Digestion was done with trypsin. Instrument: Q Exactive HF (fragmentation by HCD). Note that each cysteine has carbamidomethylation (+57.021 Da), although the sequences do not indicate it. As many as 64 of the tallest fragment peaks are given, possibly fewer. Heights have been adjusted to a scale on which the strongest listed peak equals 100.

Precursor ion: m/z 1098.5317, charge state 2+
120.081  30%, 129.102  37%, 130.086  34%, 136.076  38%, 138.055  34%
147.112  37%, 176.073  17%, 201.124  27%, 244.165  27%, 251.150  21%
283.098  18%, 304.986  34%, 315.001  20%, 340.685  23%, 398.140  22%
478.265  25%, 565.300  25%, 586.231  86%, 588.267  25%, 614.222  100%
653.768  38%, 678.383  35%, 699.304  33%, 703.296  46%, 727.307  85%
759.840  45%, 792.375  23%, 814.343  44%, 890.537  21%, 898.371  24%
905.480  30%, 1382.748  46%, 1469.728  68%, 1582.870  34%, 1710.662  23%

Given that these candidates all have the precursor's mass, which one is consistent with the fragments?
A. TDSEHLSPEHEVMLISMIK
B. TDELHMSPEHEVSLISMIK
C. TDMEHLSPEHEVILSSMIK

Choice C, TDMEHLSPEHEVILSSMIK.

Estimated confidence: 99%
Ions assigned: y1 +K (147.112), y4 +SMI (478.265), y5 +S (565.300), y6 +L (678.383), y8 +VI (890.537), y12 (1382.748), y14 +LS (1582.870), b5 (614.222), b6 +L (727.307), b7 +S (814.343), b11²⁺ (653.768), b12²⁺ +V (703.296), b13²⁺ +I (759.840), y1-H2O (129.102), y1-NH3 (130.086), a5 (586.231), int LS (201.124), int HL (251.150)